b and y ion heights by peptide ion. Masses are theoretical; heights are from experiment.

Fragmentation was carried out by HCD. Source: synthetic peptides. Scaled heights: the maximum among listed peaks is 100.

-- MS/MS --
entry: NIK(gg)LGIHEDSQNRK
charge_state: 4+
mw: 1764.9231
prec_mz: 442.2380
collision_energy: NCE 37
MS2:
147.113,22 <y(1)>;
228.134,7 <b(2)>;
273.161,3 <y(4)^2+>;
303.214,6 <y(2)>;
316.677,14 <y(5)^2+>;
338.497,11 <y(8)^3+>;
374.191,4 <y(6)^2+>;
376.191,3 <y(9)^3+>;
395.199,5 <y(10)^3+>;
417.257,25 <y(3)>;
432.893,5 <y(11)^3+>;
438.712,9 <y(7)^2+>;
507.242,100 <y(8)^2+>;
545.315,10 <y(4)>;
551.301,6 <y(13)^3+>;
563.784,10 <y(9)^2+>;
592.294,66 <y(10)^2+>;
632.347,50 <y(5)>;
648.836,43 <y(11)^2+>;
747.374,49 <y(6)>;
769.905,6 <y(12)^2+>;
876.417,61 <y(7)>;
1013.476,20 <y(8)>;
1126.560,3 <y(9)>;
1183.581,4 <y(10)>

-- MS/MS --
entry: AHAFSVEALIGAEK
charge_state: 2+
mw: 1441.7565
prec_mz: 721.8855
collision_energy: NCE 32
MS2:
147.113,5 <y(1)>;
209.103,100 <b(2)>;
276.155,5 <y(2)>;
280.140,54 <b(3)>;
347.193,5 <y(3)>;
404.214,29 <y(4)>;
407.198,2 <b(8)^2+>;
427.209,7 <b(4)>;
514.241,3 <b(5)>;
517.298,17 <y(5)>;
613.309,2 <b(6)>;
630.382,7 <y(6)>;
686.367,15 <y(13)^2+>;
701.419,12 <y(7)>;
742.352,5 <b(7)>;
813.389,10 <b(8)>;
830.462,11 <y(8)>;
926.473,9 <b(9)>;
929.530,8 <y(9)>;
1016.562,20 <y(10)>;
1039.557,2 <b(10)>;
1096.579,2 <b(11)>;
1163.631,28 <y(11)>;
1234.668,41 <y(12)>

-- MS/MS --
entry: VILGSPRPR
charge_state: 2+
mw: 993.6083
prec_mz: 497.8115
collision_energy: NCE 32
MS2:
175.119,23 <y(1)>;
213.160,78 <b(2)>;
263.166,8 <y(4)^2+>;
272.172,17 <y(2)>;
306.682,5 <y(5)^2+>;
326.244,5 <b(3)>;
335.193,9 <y(6)^2+>;
383.265,2 <b(4)>;
391.735,87 <y(7)^2+>;
448.277,59 <y(8)^2+>;
470.297,2 <b(5)>;
525.326,23 <y(4)>;
612.358,10 <y(5)>;
669.379,61 <y(6)>;
723.451,11 <b(7)>;
782.463,100 <y(7)>;
820.504,4 <b(8)>;
895.547,6 <y(8)>

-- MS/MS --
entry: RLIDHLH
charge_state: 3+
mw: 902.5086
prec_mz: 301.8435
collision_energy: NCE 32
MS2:
156.077,100 <y(1)>;
203.614,16 <y(3)^2+>;
269.161,32 <y(2)>;
270.192,77 <b(2)>;
383.277,15 <b(3)>;
406.220,5 <y(3)>;
498.303,27 <b(4)>;
521.247,5 <y(4)>

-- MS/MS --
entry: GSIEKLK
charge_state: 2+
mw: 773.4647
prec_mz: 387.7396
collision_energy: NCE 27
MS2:
145.061,23 <b(2)>;
147.113,25 <y(1)>;
258.145,10 <b(3)>;
260.197,19 <y(2)>;
315.713,46 <y(5)^2+>;
359.229,36 <y(6)^2+>;
387.187,4 <b(4)>;
388.292,26 <y(3)>;
515.282,1 <b(5)>;
517.334,100 <y(4)>;
628.366,9 <b(6)>;
630.419,58 <y(5)>

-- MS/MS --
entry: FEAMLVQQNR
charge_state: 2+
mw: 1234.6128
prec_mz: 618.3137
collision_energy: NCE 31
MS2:
175.119,10 <y(1)>;
277.118,74 <b(2)>;
289.162,6 <y(2)>;
348.155,67 <b(3)>;
379.219,2 <y(6)^2+>;
417.220,18 <y(3)>;
444.740,2 <y(7)^2+>;
479.196,7 <b(4)>;
545.279,61 <y(4)>;
592.280,4 <b(5)>;
644.347,92 <y(5)>;
757.432,75 <y(6)>;
888.472,49 <y(7)>;
959.509,100 <y(8)>;
1088.552,10 <y(9)>

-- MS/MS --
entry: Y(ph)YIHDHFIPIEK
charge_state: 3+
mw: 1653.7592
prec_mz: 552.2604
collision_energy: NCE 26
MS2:
147.113,44 <y(1)>;
276.155,13 <y(2)>;
386.639,7 <b(5)^2+>;
407.100,60 <b(2)>;
442.255,45 <y(7)^2+>;
455.168,51 <b(6)^2+>;
486.292,90 <y(4)>;
499.769,14 <y(8)^2+>;
520.184,10 <b(3)>;
528.702,55 <b(7)^2+>;
568.298,35 <y(9)^2+>;
585.244,60 <b(8)^2+>;
599.376,24 <y(5)>;
624.840,100 <y(10)^2+>;
633.771,29 <b(9)^2+>;
754.834,11 <b(11)^2+>;
772.270,23 <b(5)>;
909.329,11 <b(6)>;
1056.397,10 <b(7)>;
1169.482,42 <b(8)>

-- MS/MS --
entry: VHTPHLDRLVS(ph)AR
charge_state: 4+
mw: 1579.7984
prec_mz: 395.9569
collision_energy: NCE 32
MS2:
175.119,99 <y(1)>;
237.135,100 <b(2)>;
246.156,71 <y(2)>;
286.651,17 <b(5)^2+>;
338.182,35 <b(3)>;
357.202,9 <b(9)^3+>;
391.208,14 <y(6)^2+>;
413.154,7 <y(3)>;
415.215,9 <y(10)^3+>;
448.721,7 <y(7)^2+>;
505.263,12 <y(8)^2+>

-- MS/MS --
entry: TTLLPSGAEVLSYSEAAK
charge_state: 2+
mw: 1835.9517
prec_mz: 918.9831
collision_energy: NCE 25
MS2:
203.103,4 <b(2)>;
316.187,51 <b(3)>;
429.271,25 <b(4)>;
505.262,2 <y(5)>;
668.325,2 <y(6)>;
704.851,66 <y(14)^2+>;
741.414,1 <b(8)>;
755.357,6 <y(7)>;
761.393,17 <y(15)^2+>;
817.935,1 <y(16)^2+>;
868.441,6 <y(8)>;
967.509,3 <y(9)>;
969.525,1 <b(10)>;
1096.552,4 <y(10)>;
1167.589,2 <y(11)>;
1224.611,5 <y(12)>;
1311.643,5 <y(13)>;
1408.695,100 <y(14)>;
1521.780,3 <y(15)>

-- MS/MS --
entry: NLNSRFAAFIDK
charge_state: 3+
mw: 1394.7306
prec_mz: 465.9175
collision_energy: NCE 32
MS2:
147.113,65 <y(1)>;
228.134,15 <b(2)>;
261.650,6 <y(4)^2+>;
262.140,95 <y(2)>;
297.168,2 <y(5)^2+>;
342.177,1 <b(3)>;
375.224,34 <y(3)>;
484.272,4 <y(8)^2+>;
522.292,32 <y(4)>;
527.788,31 <y(9)^2+>;
584.809,100 <y(10)^2+>;
585.310,57 <b(5)>;
593.329,23 <y(5)>;
625.320,1 <b(11)^2+>;
641.351,22 <y(11)^2+>;
664.366,6 <y(6)>;
803.416,2 <b(7)>;
874.453,3 <b(8)>;
1021.521,2 <b(9)>

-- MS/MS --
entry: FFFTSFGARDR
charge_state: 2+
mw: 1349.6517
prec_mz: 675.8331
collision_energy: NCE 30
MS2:
175.119,100 <y(1)>;
290.146,12 <y(2)>;
295.144,82 <b(2)>;
361.191,7 <y(6)^2+>;
404.707,7 <y(7)^2+>;
442.213,16 <b(3)>;
455.230,18 <y(8)^2+>;
528.765,52 <y(9)^2+>;
543.260,5 <b(4)>;
574.306,11 <y(5)>;
602.299,41 <y(10)^2+>;
630.292,5 <b(5)>;
721.374,10 <y(6)>;
808.406,18 <y(7)>;
909.454,18 <y(8)>;
1056.522,16 <y(9)>;
1176.547,77 <b(10)>;
1203.591,2 <y(10)>

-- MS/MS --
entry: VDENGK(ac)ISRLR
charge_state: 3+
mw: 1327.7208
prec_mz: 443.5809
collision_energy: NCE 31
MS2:
175.119,6 <y(1)>;
215.103,7 <b(2)>;
266.172,1 <y(4)^2+>;
288.203,2 <y(2)>;
322.714,2 <y(5)^2+>;
407.767,1 <y(6)^2+>;
436.277,10 <y(7)^2+>;
493.299,24 <y(8)^2+>;
531.336,1 <y(4)>;
557.820,62 <y(9)^2+>;
615.333,100 <y(10)^2+>

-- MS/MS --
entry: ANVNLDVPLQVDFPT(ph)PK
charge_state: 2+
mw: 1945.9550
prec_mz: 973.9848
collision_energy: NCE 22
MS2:
186.087,3 <b(2)>;
285.156,3 <b(3)>;
399.199,6 <b(4)>;
512.283,12 <b(5)>;
522.232,4 <y(4)>;
627.310,12 <b(6)>;
669.301,4 <y(5)>;
726.378,42 <b(7)>;
784.328,5 <y(6)>;
831.911,3 <y(14)^2+>;
881.445,5 <y(15)^2+>;
883.396,4 <y(7)>;
936.515,2 <b(9)>;
1064.573,2 <b(10)>;
1163.642,2 <b(11)>;
1221.592,100 <y(10)>;
1320.660,13 <y(11)>;
1435.687,18 <y(12)>;
1548.771,3 <y(13)>;
1662.814,2 <y(14)>